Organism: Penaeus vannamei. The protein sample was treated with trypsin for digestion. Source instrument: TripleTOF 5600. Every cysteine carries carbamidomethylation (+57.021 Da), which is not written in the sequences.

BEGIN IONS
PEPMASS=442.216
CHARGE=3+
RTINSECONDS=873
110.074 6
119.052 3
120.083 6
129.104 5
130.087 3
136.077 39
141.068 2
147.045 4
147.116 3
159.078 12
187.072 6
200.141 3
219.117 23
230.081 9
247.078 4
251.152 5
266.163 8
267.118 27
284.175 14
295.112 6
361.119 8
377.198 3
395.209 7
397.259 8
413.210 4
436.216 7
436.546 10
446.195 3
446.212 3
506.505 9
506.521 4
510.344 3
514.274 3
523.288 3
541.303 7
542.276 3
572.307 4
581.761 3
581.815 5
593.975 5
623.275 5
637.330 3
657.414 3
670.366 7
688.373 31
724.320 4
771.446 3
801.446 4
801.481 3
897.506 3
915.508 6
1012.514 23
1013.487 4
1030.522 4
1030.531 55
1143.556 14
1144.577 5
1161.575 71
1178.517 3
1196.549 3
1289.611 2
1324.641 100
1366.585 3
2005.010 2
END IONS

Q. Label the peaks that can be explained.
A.
* 284.175 = y2
* 413.210 = y3
* 541.303 = y4
* 688.373 = y5
* 801.446 = y6
* 915.508 = y7
* 1030.531 = y8
* 1161.575 = y9
* 295.112 = b2
* 1178.517 = b9
* 130.087 = y1-NH3
* 395.209 = y3-H2O
* 670.366 = y5-H2O
* 897.506 = y7-H2O
* 1012.514 = y8-H2O
* 1013.487 = y8-NH3
* 1143.556 = y9-H2O
* 267.118 = a2
* 436.216 = p-H2O³⁺
* 436.546 = p-NH3³⁺
* 361.119 = internal MDN
* 110.074 = immonium H
* 120.083 = immonium F
* 136.077 = immonium Y

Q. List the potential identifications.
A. YMDNIFKEHK (near certain, 99%)

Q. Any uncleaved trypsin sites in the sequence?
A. 1 found, after K7.

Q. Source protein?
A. Hemocyanin subunit L2 (C7M84_018733, A0A423SGU8), residues 50 to 59 (shared; other genes: 28).